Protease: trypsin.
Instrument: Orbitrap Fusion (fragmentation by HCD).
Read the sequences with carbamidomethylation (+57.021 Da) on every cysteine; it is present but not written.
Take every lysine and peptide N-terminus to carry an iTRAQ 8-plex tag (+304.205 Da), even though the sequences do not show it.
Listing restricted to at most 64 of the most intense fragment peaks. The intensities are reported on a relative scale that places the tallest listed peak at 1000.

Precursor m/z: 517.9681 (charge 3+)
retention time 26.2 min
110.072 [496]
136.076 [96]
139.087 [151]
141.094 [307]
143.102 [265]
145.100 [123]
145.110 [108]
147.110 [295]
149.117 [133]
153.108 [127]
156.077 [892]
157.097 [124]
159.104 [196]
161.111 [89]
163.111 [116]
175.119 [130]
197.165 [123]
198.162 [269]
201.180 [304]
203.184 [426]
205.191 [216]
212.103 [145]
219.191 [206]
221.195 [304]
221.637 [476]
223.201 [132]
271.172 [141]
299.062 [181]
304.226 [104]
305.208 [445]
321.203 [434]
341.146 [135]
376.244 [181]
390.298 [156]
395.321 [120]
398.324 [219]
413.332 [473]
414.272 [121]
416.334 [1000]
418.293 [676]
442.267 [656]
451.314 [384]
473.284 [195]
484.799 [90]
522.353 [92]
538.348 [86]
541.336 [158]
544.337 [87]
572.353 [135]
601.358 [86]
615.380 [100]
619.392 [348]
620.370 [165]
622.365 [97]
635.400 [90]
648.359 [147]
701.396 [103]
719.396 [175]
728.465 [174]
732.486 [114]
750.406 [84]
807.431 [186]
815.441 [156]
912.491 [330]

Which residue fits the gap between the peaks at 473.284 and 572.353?
The gap comes to 99.069. The residue that fits is valine (V), residue mass 99.068.

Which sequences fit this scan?
HVVPNEVAVQR, probability 99%

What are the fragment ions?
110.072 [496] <imm(H)>
136.076 [96] <?>
139.087 [151] <?>
141.094 [307] <?>
143.102 [265] <?>
145.100 [123] <?>
145.110 [108] <?>
147.110 [295] <?>
149.117 [133] <?>
153.108 [127] <?>
156.077 [892] <?>
157.097 [124] <?>
159.104 [196] <?>
161.111 [89] <?>
163.111 [116] <?>
175.119 [130] <y1>
197.165 [123] <?>
198.162 [269] <?>
201.180 [304] <?>
203.184 [426] <?>
205.191 [216] <?>
212.103 [145] <?>
219.191 [206] <?>
221.195 [304] <?>
221.637 [476] <b1²⁺>
223.201 [132] <?>
271.172 [141] <b2²⁺>
299.062 [181] <?>
304.226 [104] <?>
305.208 [445] <?>
321.203 [434] <?>
341.146 [135] <internal PNE>
376.244 [181] <?>
390.298 [156] <?>
395.321 [120] <?>
398.324 [219] <?>
413.332 [473] <?>
414.272 [121] <a1>
416.334 [1000] <?>
418.293 [676] <?>
442.267 [656] <b1>
451.314 [384] <?>
473.284 [195] <y4>
484.799 [90] <?>
522.353 [92] <?>
538.348 [86] <?>
541.336 [158] <b2>
544.337 [87] <?>
572.353 [135] <y5>
601.358 [86] <?>
615.380 [100] <?>
619.392 [348] <?>
620.370 [165] <?>
622.365 [97] <?>
635.400 [90] <?>
648.359 [147] <?>
701.396 [103] <y6>
719.396 [175] <?>
728.465 [174] <?>
732.486 [114] <?>
750.406 [84] <?>
807.431 [186] <?>
815.441 [156] <y7>
912.491 [330] <y8>

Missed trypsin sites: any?
Missed cleavages: none.

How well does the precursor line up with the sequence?
Since the calculated m/z is 517.9685, the error works out to -0.7 ppm.

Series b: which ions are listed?
b1 and b2.